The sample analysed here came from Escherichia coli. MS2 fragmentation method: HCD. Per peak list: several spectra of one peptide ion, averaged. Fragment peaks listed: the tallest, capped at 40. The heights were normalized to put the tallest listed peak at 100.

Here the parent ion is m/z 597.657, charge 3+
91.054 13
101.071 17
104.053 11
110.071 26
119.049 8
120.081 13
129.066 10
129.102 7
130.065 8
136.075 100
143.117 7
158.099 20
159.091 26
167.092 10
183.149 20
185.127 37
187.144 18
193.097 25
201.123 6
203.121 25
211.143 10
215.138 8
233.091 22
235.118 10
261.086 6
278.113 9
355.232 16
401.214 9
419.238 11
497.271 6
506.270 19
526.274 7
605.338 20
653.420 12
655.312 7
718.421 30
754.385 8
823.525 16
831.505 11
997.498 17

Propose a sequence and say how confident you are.
YNPLTGQWILVSPHR(+10.01) (prob. 0.99)

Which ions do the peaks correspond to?
Imm-Y at 136.075 | y1 at 185.127 | y6 at 718.421 | Imm-H at 110.071 | Imm-W at 159.091 | PL-28 internal at 183.149 | y5 at 605.338 | y4 at 506.270 | LT-28 internal at 187.144 | Imm-Q at 101.071 | y3 at 419.238 | y7 at 831.505 | PL internal at 211.143 | PH internal at 235.118 | b2 at 278.113 | LT internal at 215.138 | PLTGQ internal at 497.271 | b2-17 at 261.086